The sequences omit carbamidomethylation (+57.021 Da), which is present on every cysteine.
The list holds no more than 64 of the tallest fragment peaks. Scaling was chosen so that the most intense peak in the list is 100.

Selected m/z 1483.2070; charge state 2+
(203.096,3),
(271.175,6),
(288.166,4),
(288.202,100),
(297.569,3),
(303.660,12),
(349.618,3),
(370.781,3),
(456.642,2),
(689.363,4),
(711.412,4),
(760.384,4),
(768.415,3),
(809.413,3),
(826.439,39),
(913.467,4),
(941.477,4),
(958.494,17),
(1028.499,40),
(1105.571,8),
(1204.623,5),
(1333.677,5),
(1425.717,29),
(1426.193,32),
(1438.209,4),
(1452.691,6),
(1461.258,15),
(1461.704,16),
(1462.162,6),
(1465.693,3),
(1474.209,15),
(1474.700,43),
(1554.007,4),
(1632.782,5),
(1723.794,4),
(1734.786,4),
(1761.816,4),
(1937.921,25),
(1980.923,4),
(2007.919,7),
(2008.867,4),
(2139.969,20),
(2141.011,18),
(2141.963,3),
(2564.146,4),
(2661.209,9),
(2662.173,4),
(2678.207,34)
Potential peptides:
- DLLNRVDSDTLCTEEVFPTAGAGTDLR (prob. 99%)
Modified residues: only the fixed ones
Formula: C124H201N35O47S
Explained intensity: 73%
Cleavages seen: 13 of 26
From protein: NADH-ubiquinone oxidoreductase 75 kDa subunit, mitochondrial (NDUFS1, P28331)
Order taken from the database: L2-V6, T10-L11, C12-E14, P18-T19, G21-D25, L26-R27
Identified fragments: 288.202 -> y2 +LR; 689.363 -> y7; 760.384 -> y8 +A; 958.494 -> y10 +PT; 1105.571 -> y11 +F; 1204.623 -> y12 +V; 1333.677 -> y13 +E; 1723.794 -> y16 +CTE; 1937.921 -> y18 +TL; 2139.969 -> y20 +SD; 1425.717 -> y26++; 711.412 -> b6; 826.439 -> b7 +D; 913.467 -> b8 +S; 1028.499 -> b9 +D; 1632.782 -> b14; 1761.816 -> b15 +E; 2007.919 -> b17 +VF; 2678.207 -> b25; 271.175 -> y2-NH3; 941.477 -> y10-NH3; 809.413 -> b7-NH3; 2661.209 -> b25-NH3; 1474.209 -> parent-H2O++; 1474.700 -> parent-NH3++

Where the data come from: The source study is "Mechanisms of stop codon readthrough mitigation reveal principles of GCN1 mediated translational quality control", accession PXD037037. Species in the dataset: Caenorhabditis elegans and Homo sapiens. Digested with trypsin. Setup: Q Exactive HF, HCD.